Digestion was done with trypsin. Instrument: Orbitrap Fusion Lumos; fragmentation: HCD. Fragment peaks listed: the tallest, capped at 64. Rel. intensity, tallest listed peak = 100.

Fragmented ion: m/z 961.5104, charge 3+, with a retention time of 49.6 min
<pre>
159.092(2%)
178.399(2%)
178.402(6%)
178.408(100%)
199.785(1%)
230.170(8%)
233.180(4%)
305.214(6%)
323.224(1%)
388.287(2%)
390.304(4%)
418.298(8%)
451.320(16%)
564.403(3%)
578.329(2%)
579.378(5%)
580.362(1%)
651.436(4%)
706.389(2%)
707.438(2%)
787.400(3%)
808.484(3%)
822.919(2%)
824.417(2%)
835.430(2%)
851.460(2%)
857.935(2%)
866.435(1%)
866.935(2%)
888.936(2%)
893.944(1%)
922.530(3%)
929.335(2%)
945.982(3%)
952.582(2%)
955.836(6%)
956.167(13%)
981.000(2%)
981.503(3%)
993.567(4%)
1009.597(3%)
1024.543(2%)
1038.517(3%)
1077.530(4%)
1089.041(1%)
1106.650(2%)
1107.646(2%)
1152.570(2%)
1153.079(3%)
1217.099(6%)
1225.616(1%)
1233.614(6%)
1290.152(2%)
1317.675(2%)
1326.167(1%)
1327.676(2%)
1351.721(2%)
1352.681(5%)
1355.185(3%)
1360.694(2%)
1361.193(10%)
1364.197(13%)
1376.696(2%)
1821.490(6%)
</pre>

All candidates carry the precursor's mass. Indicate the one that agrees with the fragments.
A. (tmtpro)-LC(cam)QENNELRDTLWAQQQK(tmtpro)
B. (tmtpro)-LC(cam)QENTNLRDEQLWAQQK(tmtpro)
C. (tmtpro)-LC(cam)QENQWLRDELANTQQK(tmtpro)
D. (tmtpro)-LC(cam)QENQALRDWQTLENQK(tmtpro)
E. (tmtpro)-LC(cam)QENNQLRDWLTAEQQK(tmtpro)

Candidate C. Matching b and y ions: 10 for A, 10 for B, 18 for C, 10 for D and 10 for E.

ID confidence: secure, 99%
Annotation: W immonium 159.092, whole tag 305.214, a1 390.304, b1 418.298, y1 451.320, b2 578.329, y2 579.378, b3 706.389, y3 707.438, y4 808.484, b10++ 824.417, b4 835.430, b11++ 888.936, y5 922.530, prec-NH3+++ 955.836, prec-NH3+++ isotope 956.167, b13++ 981.000, b13++ isotope 981.503, y6 993.567, y14++ 1024.543, b6 1077.530, y7 1106.650, y7 isotope 1107.646, b16++ 1152.570, b16++ isotope 1153.079, b8 1376.696